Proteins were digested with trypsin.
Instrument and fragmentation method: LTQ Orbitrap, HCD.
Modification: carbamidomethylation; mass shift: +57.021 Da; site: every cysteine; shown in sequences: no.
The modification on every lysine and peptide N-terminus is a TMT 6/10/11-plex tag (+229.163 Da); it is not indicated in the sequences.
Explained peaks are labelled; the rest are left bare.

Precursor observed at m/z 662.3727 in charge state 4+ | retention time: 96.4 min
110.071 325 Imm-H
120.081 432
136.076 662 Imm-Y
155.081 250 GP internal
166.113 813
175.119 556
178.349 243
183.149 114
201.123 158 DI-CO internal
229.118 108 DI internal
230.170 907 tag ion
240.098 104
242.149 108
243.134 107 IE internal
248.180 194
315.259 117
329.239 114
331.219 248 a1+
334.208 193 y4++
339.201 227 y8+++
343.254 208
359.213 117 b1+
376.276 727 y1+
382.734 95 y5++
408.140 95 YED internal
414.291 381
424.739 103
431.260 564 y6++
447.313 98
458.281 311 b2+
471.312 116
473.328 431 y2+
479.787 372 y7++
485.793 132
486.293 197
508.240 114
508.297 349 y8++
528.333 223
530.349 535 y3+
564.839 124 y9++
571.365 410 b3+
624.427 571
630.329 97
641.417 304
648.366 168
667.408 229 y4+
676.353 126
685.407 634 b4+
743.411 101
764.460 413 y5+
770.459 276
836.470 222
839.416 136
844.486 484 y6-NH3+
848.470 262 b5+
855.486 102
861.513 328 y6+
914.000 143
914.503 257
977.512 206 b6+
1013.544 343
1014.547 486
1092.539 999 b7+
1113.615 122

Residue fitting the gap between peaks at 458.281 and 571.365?
Measured gap 113.084 versus residue mass 113.084: a match to leucine or isoleucine (L/I).

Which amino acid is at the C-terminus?
That is lysine (K).

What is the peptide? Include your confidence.
EVINYEDIEALIGPPPHGPK (confidence 0.90)

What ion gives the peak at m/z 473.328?
mz=473.328; ion=y2+; description=the last 2 residues (PK), charge 1+